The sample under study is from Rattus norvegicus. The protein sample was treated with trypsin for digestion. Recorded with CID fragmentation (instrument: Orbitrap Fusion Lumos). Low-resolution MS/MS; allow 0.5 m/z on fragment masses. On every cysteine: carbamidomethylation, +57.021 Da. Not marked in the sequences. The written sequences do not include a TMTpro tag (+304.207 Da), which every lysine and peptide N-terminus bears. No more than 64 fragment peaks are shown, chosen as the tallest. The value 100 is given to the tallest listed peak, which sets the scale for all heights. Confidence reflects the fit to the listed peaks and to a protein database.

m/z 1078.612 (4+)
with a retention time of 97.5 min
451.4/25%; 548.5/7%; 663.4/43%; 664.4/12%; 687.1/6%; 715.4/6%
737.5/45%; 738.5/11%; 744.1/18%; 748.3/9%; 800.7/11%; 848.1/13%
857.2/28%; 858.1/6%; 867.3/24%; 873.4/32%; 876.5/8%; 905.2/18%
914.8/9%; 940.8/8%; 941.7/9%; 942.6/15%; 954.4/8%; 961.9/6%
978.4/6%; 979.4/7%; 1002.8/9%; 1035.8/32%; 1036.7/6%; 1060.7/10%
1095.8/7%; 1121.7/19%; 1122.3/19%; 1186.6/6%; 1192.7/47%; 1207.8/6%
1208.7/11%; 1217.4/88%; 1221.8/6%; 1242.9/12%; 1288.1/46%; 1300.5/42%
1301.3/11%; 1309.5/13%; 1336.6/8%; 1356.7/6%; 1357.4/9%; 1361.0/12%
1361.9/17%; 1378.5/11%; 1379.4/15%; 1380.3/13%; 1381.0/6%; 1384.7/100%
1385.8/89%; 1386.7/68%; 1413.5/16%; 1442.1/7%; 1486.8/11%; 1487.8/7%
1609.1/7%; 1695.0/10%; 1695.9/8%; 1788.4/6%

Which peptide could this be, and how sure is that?
KPSTGEGGGLSDKDLEDILGGGGYKPDK
Assignment confidence: 0.99
Competing matches: none in contention

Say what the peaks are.
1217.4 b(25)^3+; 1192.7 y(27)^3+; 1288.1 b(27)^3+; 737.5 b(1); 663.4 y(3); 1300.5 b(17)^2+; 1035.8 y(14)^2+; 873.4 y(16)^3+; 857.2 y(11)^2+; 451.4 y(1); 867.3 b(17)^3+ or y(16)-H2O^3+; 1121.7 b(14)^2+; 905.2 b(18)^3+; 744.1 y(9)^2+; 1413.5 b(19)^2+; 942.6 b(19)^3+; 1309.5 y(16)^2+; 848.1 b(12)^2+; 1242.9 b(16)^2+; 664.4 y(3) 13C; 800.7 y(10)^2+; 1486.8 y(9); 738.5 b(1) 13C; 1208.7 b(6); 1695.0 b(12); 914.8 y(12)^2+; 748.3 b(14)^3+; 940.8 y(18)^3+; 1095.8 y(4); 1442.1 b(20)^2+; 979.4 y(13)^2+; 1487.8 y(9) 13C; 1609.1 b(24)^2+; 1356.7 b(18)^2+; 715.4 y(8)^2+; 961.9 b(20)^3+; 687.1 y(7)^2+; 978.4 y(19)^3+; 1788.4 y(27)^2+

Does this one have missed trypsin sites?
missed=1; after K13.

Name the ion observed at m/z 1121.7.
You are looking at b(14)^2+ at m/z 1121.7, which corresponds to the first 14 residues (KPSTGEGGGLSDKD), charge 2+.

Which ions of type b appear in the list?
b1, b6, b12, b14, b16, b17, b18, b19, b20, b24, b25 and b27.